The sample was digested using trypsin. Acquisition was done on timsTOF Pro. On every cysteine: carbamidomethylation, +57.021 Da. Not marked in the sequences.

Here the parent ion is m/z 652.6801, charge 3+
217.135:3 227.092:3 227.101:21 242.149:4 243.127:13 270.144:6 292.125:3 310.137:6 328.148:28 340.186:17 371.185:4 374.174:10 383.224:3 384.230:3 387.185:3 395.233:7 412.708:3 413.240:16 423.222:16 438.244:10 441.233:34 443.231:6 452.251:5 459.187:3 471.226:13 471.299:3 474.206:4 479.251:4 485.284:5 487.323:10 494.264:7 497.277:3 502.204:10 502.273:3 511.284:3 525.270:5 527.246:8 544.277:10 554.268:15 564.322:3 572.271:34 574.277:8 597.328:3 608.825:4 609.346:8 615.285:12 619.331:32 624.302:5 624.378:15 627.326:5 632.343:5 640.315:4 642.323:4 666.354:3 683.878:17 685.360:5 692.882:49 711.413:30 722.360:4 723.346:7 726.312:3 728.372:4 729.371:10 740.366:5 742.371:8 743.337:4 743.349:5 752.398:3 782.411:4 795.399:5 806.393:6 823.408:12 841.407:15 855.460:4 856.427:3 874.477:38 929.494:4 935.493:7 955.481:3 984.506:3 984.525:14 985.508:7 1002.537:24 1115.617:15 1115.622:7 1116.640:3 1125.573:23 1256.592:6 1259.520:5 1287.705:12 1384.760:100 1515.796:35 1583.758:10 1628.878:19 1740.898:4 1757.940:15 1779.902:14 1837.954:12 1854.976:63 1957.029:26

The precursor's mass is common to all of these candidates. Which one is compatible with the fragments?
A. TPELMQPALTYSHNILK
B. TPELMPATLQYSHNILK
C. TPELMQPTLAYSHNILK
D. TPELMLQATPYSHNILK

B; TPELMPATLQYSHNILK. Matched b and y ion counts: 14 for A, 19 for B, 14 for C and 16 for D.

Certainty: very strong, 99%
Fragment annotation: 227.10 = internal PE; 242.15 = internal LQ; 270.14 = internal PAT; 310.14 = b(3)-H2O; 328.15 = b(3); 340.19 = internal PEL; 374.17 = internal ELM; 413.24 = a(4); 423.22 = b(4)-H2O; 441.23 = b(4); 471.23 = internal PELM; 487.32 = y(4); 502.20 = internal YSHN; 511.28 = internal PATLQ; 544.28 = a(5); 554.27 = b(5)-H2O; 572.27 = b(5); 624.38 = y(5); 683.88 = y(12)-H2O(2+); 692.88 = y(12)(2+); 711.41 = y(6); 722.36 = b(7)-H2O; 740.37 = b(7); 823.41 = b(8)-H2O; 841.41 = b(8); 874.48 = y(7); 984.53 = y(8)-H2O; 985.51 = y(8)-NH3; 1002.54 = y(8); 1115.62 = y(9); 1287.71 = y(11); 1384.76 = y(12); 1515.80 = y(13); 1583.76 = b(14); 1628.88 = y(14); 1740.90 = y(15)-NH3; 1757.94 = y(15); 1837.95 = y(16)-NH3; 1854.98 = y(16)